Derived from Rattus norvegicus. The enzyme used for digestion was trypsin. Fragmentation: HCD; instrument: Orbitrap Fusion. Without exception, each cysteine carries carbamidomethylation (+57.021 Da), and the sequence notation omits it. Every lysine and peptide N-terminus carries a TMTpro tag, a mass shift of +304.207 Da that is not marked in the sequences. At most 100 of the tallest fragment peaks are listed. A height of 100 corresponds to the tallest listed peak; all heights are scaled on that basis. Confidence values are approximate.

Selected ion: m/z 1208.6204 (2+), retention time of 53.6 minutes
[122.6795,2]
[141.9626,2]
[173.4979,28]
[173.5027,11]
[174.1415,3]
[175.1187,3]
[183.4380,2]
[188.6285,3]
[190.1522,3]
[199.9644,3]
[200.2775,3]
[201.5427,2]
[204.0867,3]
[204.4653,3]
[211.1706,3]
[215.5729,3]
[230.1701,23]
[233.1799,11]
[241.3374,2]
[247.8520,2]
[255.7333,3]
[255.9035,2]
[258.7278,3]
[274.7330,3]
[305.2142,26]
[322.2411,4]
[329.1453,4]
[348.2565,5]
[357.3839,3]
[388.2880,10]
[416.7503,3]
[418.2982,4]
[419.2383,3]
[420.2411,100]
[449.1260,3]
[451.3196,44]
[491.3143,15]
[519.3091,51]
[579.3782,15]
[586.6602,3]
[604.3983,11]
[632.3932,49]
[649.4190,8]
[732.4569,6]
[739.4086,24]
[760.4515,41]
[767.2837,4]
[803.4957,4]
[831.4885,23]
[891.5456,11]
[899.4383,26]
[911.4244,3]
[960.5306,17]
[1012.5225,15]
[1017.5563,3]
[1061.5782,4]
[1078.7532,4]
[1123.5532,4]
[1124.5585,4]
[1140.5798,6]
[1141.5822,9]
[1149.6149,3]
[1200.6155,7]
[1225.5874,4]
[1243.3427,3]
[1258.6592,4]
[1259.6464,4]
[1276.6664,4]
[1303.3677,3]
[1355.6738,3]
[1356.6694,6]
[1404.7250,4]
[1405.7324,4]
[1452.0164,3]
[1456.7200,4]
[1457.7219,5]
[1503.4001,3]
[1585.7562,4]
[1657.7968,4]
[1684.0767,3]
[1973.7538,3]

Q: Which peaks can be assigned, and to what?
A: y1 (451.3196), y2 (579.3782), y3 (739.4086), y4 (899.4383), y5 (1012.5225), y6 (1140.5798), y8 (1355.6738), y9 (1456.7200), y10 (1585.7562), b1 (420.2411), b2 (519.3091), b3 (632.3932), b4 (760.4515), b5 (831.4885), b6 (960.5306), b7 (1061.5782), b9 (1276.6664), b10 (1404.7250), y6-NH3 (1123.5532), b9-H2O (1258.6592), b9-NH3 (1259.6464), a2 (491.3143), a3 (604.3983), a4 (732.4569), a5 (803.4957), int(QAE) (329.1453), int(CCQ) (449.1260), whole tag (305.2142), y6-NH3 M+1 (1124.5585), y8 M+1 (1356.6694), b10 M+1 (1405.7324), y9 M+1 (1457.7219)

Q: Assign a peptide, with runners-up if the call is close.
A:
  DVLQAETSQQLCCQK, 0.99

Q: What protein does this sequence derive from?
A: Sorting nexin (Snx6, F7FPM8), residues 344 to 358.

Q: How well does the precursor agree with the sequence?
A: Calculated m/z: 1208.6264; error: -5.0 ppm.